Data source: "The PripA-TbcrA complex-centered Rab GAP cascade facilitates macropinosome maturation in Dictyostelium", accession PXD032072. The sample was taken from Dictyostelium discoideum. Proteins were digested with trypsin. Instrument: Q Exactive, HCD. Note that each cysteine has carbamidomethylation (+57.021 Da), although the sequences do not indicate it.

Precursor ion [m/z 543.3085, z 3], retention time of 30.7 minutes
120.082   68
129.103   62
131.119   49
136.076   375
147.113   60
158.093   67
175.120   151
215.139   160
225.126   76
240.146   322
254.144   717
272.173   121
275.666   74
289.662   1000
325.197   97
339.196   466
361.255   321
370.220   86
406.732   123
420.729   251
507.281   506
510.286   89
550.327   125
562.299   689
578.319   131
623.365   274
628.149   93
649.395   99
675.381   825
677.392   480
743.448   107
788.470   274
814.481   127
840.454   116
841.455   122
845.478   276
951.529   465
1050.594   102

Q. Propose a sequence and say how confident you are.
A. {"RVNHAVYLLTQGTR": "firm"}

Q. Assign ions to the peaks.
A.
| m/z | ion |
|---|---|
| 136.076 | immonium Y |
| 158.093 | y1-NH3 |
| 175.120 | y1 |
| 215.139 | internal LT |
| 254.144 | b4 2+ |
| 289.662 | b5 2+ |
| 339.196 | b6 2+ |
| 370.220 | b3 |
| 420.729 | b7 2+ |
| 507.281 | b4 |
| 562.299 | y5 |
| 578.319 | b5 |
| 649.395 | a6 |
| 675.381 | y6 |
| 677.392 | b6 |
| 788.470 | y7 |
| 840.454 | b7 |
| 841.455 | b7 isotope |
| 951.529 | y8 |
| 1050.594 | y9 |

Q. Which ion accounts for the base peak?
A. m/z 289.662 is due to b5 2+, that is, the first 5 residues (RVNHA), charge 2+.

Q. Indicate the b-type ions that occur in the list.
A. b3, b4, b5, b6 and b7.

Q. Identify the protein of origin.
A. Small ribosomal subunit protein uS7 (rps5, Q54MA6), residues 132 to 145.